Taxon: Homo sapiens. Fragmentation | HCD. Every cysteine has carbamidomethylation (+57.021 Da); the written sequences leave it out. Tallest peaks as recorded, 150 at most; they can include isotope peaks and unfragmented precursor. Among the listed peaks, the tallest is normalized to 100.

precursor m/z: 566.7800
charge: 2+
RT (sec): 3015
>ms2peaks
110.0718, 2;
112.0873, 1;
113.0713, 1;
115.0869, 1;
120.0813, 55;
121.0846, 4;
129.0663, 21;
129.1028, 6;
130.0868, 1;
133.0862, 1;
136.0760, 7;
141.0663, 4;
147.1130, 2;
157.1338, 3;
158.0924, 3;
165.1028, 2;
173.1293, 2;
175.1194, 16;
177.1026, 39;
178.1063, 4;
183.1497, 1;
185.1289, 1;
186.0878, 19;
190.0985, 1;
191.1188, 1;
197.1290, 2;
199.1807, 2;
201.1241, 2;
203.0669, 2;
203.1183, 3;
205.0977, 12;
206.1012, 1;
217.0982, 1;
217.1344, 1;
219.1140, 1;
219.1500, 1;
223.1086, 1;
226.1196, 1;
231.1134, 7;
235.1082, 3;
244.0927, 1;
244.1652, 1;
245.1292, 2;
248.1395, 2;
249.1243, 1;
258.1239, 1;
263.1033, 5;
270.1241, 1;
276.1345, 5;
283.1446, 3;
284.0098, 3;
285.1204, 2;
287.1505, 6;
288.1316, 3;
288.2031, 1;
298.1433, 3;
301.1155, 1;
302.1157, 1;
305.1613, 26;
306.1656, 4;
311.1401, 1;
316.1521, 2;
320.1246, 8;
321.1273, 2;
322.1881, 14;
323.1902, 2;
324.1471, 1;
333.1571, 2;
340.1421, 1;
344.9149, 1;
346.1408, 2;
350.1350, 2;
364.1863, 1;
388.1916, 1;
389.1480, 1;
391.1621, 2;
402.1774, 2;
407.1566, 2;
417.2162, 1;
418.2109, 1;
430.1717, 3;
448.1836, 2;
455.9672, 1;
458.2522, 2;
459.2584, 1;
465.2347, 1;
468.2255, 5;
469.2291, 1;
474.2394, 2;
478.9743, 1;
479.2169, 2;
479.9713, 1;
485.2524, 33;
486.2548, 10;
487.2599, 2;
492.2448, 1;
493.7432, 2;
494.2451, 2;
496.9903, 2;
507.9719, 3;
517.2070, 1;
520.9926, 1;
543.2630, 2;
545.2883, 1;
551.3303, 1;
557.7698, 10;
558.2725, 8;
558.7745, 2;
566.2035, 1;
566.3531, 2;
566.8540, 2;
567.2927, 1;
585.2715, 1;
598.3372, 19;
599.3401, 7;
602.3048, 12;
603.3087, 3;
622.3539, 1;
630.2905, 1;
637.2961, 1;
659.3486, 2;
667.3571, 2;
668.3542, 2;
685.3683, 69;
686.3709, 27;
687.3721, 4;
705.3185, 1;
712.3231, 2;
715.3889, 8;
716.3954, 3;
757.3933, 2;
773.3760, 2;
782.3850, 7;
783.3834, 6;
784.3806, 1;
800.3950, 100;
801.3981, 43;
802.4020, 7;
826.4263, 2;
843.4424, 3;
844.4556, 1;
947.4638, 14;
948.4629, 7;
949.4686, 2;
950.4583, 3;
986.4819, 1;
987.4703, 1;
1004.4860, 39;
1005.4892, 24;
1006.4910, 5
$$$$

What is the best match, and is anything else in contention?
GAGFDSLYFR
ID confidence: highly likely

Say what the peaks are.
112.09 is Imm-R-NH3, 120.08 is Imm-F, 121.08 is Imm-F M+1, 129.07 is b2, 136.08 is Imm-Y, 158.09 is a3, 173.13 is int SL-CO, 175.12 is y1, 177.10 is int GF-CO, 178.11 is int GF-CO M+1, 186.09 is b3, 201.12 is int SL, 203.07 is int DS, 205.10 is int GF, 206.10 is int GF M+1, 235.11 is int FD-CO, 263.10 is int FD, 276.13 is int AGF, 283.14 is int YF-CO, 305.16 is y2-NH3, 306.17 is y2-NH3 M+1, 311.14 is int YF, 316.15 is int DSL, 320.12 is int GFD, 321.13 is int GFD M+1, 322.19 is y2, 323.19 is y2 M+1, 333.16 is b4, 350.14 is int FDS, 364.19 is int SLY, 391.16 is int AGFD, 407.16 is int GFDS, 430.17 is b5-H2O, 448.18 is b5, 465.23 is y7-H2O++, 468.23 is y3-NH3, 469.23 is y3-NH3 M+1, 474.24 is y7++, 479.22 is int DSLY, 485.25 is y3, 486.25 is y3 M+1, 487.26 is y3 M+2, 493.74 is y8-H2O++, 494.25 is y8-H2O++ M+1, 517.21 is b6-H2O, 557.77 is precursor-H2O++, 558.27 is precursor-H2O++ M+1, 558.77 is precursor-H2O++ M+2, 598.34 is y4, 599.34 is y4 M+1, 630.29 is b7-H2O, 667.36 is y5-H2O, 668.35 is y5-H2O M+1, 685.37 is y5, 686.37 is y5 M+1, 687.37 is y5 M+2, 782.39 is y6-H2O, 783.38 is y6-H2O M+1, 784.38 is y6-H2O M+2, 800.40 is y6, 801.40 is y6 M+1, 802.40 is y6 M+2, 947.46 is y7, 948.46 is y7 M+1, 949.47 is y7 M+2, 986.48 is y8-H2O, 1004.49 is y8, 1005.49 is y8 M+1, 1006.49 is y8 M+2